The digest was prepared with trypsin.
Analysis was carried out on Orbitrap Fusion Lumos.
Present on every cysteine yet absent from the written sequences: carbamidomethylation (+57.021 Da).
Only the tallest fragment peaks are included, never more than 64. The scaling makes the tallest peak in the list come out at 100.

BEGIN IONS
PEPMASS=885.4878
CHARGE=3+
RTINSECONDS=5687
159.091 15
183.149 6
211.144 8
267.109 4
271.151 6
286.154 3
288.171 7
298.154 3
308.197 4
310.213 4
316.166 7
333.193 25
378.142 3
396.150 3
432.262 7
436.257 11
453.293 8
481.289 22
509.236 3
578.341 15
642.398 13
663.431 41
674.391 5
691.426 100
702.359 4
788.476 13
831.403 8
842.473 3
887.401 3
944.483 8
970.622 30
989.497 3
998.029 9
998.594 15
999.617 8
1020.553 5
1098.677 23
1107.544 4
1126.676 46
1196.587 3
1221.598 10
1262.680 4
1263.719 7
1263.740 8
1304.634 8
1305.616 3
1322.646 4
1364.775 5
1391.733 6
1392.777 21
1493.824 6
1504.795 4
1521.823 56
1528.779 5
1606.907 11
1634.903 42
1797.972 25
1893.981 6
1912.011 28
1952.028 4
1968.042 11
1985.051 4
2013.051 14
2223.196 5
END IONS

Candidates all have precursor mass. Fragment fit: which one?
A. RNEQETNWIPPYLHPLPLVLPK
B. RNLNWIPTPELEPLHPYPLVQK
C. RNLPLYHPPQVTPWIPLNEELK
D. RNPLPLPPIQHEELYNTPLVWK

RNPLPLPPIQHEELYNTPLVWK (D). The matched b and y ions number 1 for A, 1 for B, 3 for C and 21 for D.

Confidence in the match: very high, 99%
Ions assigned:
159.091,imm W
183.149,int. PL-CO
211.144,int. PL
267.109,int. HE
271.151,b2
286.154,int. VW
308.197,int. PLP
310.213,int. PLV
316.166,y2-NH3
333.193,y2
378.142,int. HEE-H2O
396.150,int. HEE
432.262,y3
436.257,int. PPIQ
453.293,a4
481.289,b4
509.236,int. HEEL
578.341,b5
642.398,y5
663.431,a6
691.426,b6
702.359,int. PPIQHE
788.476,b7
998.029,b17-H2O++
1020.553,y8
1098.677,a10
1126.676,b10
1262.680,y10
1263.740,b11
1364.775,a12
1391.733,y11
1392.777,b12
1493.824,a13
1504.795,b13-NH3
1521.823,b13
1528.779,y12
1606.907,a14
1634.903,b14
1797.972,b15
1912.011,b16
1985.051,a17
2013.051,b17
2223.196,b19